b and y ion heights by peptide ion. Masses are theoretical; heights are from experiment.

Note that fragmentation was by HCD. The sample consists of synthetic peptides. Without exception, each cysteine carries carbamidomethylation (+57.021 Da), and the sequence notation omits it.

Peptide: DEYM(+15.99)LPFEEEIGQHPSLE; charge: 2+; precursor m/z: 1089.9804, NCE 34
148.060 : 2 = y1
245.077 : 46 = b2
348.177 : 1 = y3
408.140 : 100 = b3
445.229 : 23 = y4
555.176 : 62 = b4
582.288 : 20 = y5
668.260 : 5 = b5
710.347 : 2 = y6
756.354 : 6 = y13^2
767.368 : 24 = y7
812.896 : 1 = y14^2
880.452 : 11 = y8
1009.495 : 6 = y9
1138.537 : 8 = y10
1267.580 : 6 = y11
1414.649 : 2 = y12
1511.701 : 12 = y13

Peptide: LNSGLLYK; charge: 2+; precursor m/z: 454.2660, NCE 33
147.113 : 39 = y1
228.134 : 32 = b2
310.176 : 100 = y2
315.166 : 3 = b3
372.188 : 33 = b4
423.260 : 44 = y3
485.272 : 12 = b5
536.344 : 11 = y4
593.366 : 24 = y5
680.398 : 81 = y6
794.441 : 72 = y7

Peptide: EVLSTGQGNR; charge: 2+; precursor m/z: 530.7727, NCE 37
175.119 : 13 = y1
229.118 : 39 = b2
289.162 : 2 = y2
316.659 : 2 = y6^2
342.202 : 2 = b3
346.183 : 14 = y3
474.242 : 9 = y4
531.263 : 52 = y5
632.311 : 48 = y6
719.343 : 100 = y7
832.427 : 73 = y8
931.496 : 1 = y9

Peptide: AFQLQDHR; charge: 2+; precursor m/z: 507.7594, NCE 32
175.119 : 41 = y1
219.113 : 32 = b2
312.178 : 100 = y2
347.171 : 27 = b3
398.707 : 12 = y6^2
427.205 : 18 = y3
472.241 : 19 = y7^2
555.263 : 45 = y4
668.347 : 88 = y5
796.406 : 64 = y6
840.400 : 6 = b7

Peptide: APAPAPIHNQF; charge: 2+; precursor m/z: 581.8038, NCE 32
166.086 : 4 = y1
169.097 : 100 = b2
240.134 : 33 = b3
294.145 : 2 = y2
337.187 : 7 = b4
378.195 : 7 = y6^2
408.188 : 2 = y3
408.224 : 3 = b5
462.240 : 42 = y8^2
497.759 : 3 = y9^2
499.264 : 2 = b10^2
545.247 : 30 = y4
618.361 : 1 = b7
658.331 : 3 = y5
755.383 : 62 = y6
826.421 : 16 = y7
869.463 : 2 = b9
923.473 : 60 = y8
994.510 : 24 = y9
1091.563 : 2 = y10

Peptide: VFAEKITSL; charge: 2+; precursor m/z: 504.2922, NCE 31
132.102 : 19 = y1
247.144 : 49 = b2
318.181 : 4 = b3
320.182 : 4 = y3
447.224 : 3 = b4
454.758 : 5 = y8^2
561.361 : 25 = y5
688.403 : 9 = b6
690.403 : 38 = y6
761.440 : 100 = y7
789.451 : 5 = b7
876.483 : 4 = b8
908.509 : 29 = y8

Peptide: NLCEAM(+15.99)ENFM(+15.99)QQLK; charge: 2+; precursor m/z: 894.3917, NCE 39
147.113 : 78 = y1
228.134 : 100 = b2
260.197 : 60 = y2
388.165 : 95 = b3
388.255 : 44 = y3
516.314 : 39 = y4
663.349 : 36 = y5
810.418 : 21 = y6
924.461 : 18 = y7
1053.503 : 15 = y8

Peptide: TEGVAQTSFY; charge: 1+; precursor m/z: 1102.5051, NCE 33
182.081 : 12 = y1
231.098 : 48 = b2
288.119 : 92 = b3
329.150 : 50 = y2
387.187 : 45 = b4
458.225 : 100 = b5
517.229 : 22 = y4
586.283 : 74 = b6
645.288 : 23 = y5
687.331 : 53 = b7
774.363 : 11 = b8